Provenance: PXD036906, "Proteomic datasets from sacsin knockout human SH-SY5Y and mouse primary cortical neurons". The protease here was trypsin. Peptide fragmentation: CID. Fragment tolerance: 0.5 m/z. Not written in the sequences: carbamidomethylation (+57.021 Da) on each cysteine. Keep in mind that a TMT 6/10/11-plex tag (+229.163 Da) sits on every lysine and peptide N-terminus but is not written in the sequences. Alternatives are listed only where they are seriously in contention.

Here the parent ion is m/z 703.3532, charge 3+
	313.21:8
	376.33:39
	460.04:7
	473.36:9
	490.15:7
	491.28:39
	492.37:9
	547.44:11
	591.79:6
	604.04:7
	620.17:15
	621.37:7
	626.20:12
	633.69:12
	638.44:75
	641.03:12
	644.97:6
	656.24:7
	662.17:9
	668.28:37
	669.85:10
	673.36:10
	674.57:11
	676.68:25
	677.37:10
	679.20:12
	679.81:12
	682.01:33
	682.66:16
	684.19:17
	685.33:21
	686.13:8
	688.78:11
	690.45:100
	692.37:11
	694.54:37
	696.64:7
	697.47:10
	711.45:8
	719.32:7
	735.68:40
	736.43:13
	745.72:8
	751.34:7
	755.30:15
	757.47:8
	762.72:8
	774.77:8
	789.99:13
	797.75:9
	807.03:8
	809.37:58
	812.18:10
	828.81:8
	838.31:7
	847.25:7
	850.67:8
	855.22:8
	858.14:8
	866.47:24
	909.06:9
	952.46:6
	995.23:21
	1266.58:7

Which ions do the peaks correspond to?
376.33: y1
473.36: y2-18
491.28: y2
492.37: y2 isotope
638.44: y3
679.20: b9^2+
685.33: b4-18
694.54: y9-18^2+
697.47: precursor-18^3+
735.68: b10^2+
809.37: b11^2+
858.14: b12-18^2+
866.47: b5

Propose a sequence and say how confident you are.
LCSLYESDCIFDK, 0.99

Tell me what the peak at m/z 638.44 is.
The identity of the m/z 638.44 peak is y3: the last 3 residues (FDK), charge 1+.

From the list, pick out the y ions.
y1, y2 and y3.

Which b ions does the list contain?
b5, b9, b10 and b11.